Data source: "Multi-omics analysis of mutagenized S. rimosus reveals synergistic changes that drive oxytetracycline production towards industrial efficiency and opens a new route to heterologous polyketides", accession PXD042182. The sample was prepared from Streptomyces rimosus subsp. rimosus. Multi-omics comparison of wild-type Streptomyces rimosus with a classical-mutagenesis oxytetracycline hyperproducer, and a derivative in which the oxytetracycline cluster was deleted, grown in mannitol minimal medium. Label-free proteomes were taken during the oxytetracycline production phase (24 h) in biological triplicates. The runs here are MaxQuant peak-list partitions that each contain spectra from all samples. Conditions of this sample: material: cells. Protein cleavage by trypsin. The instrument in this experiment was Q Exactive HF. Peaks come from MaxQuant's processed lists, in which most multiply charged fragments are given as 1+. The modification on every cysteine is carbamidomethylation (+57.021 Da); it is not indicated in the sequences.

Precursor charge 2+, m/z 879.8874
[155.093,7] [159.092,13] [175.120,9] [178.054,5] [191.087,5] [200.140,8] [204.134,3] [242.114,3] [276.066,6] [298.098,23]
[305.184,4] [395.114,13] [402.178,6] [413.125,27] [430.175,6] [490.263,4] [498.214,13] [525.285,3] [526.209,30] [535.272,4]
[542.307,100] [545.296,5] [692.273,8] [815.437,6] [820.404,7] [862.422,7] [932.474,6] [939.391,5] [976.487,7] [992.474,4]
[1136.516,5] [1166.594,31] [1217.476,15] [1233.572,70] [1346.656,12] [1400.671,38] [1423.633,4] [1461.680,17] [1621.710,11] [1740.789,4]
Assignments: 542.307 = y(5), 1233.572 = y(11), 526.209 = b(4), 413.125 = b(3), 298.098 = b(2), 1461.680 = y(13), 1217.476 = b(10), 498.214 = a(4), 395.114 = b(3)-H2O, 1346.656 = y(12), 1621.710 = y(14), 175.120 = y(1), 692.273 = internal-PCGVYD, 976.487 = y(9), 820.404 = y(7), 276.066 = internal-CD, 939.391 = b(8), 1136.516 = y(10), 525.285 = y(5)-NH3
Top hit: HCDLPCGVYDPAQAR (prob. 99%)
Modified residues: only the fixed ones
Formula: C73H111N23O24S2
Calculated mass: 1757.7614 Da
Precursor error: -0.6 ppm
Explained intensity: 69%
Bonds covered: 9 of 14
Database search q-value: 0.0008
Source protein: Superoxide dismutase, Ni (sodN, A0ABY3YYF7)
Protein positions: 15-29
Species: Streptomyces rimosus
Neutral mass: 1757.760 Da
Specificity: one end was not made by the enzyme
Order taken from the database: G7-V8, Y9-D10, P11-A14